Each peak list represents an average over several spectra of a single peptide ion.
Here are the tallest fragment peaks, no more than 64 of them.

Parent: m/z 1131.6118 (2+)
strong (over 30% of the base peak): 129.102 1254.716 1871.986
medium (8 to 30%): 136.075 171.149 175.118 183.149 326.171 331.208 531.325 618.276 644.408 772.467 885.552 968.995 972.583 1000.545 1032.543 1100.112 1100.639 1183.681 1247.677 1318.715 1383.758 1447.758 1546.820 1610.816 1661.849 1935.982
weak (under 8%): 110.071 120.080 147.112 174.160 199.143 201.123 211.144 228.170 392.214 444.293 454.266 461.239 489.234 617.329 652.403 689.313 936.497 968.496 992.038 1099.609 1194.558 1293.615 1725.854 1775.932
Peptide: VVKPLDYEAM[Oxidation]QSLQLSIGVR (99%)
Molecular formula: C100H168N26O31S | Bond coverage: 16 of 19 | From protein: Desmoglein-1 (DSG1, Q02413)
Assignments: 1871.986 [y17-CH4SO], 1254.716 [y12-CH4SO], 1546.820 [y14-CH4SO], 1100.639 [y10], 326.171 [internal PLD], 972.583 [y9], 1183.681 [y11-CH4SO], 1383.758 [y13-CH4SO], 531.325 [y5], 772.467 [y7], 1318.715 [y12], 331.208 [y3], 1661.849 [y15-CH4SO], 1000.545 [y18-CH4SO(2+)], 1935.982 [y17], 644.408 [y6], 1032.543 [y18(2+)], 175.118 [y1], 171.149 [a2], 1610.816 [y14], 968.995 [y17(2+) iso1], 885.552 [y8], 1100.112 [p-CH4SO(2+) iso1], 618.276 [internal PLDYE], 1447.758 [y13], 136.075 [Imm-Y], 1247.677 [y11], 968.496 [y17(2+)], 1099.609 [p-CH4SO(2+)], 454.266 [internal KPLD], 489.234 [internal PLDY], 1725.854 [y15], 444.293 [y4], 689.313 [internal PLDYEA], 652.403 [b6], 936.497 [y17-CH4SO(2+)], 199.143 [b2]

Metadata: Source species: Homo sapiens. Fragmentation | HCD.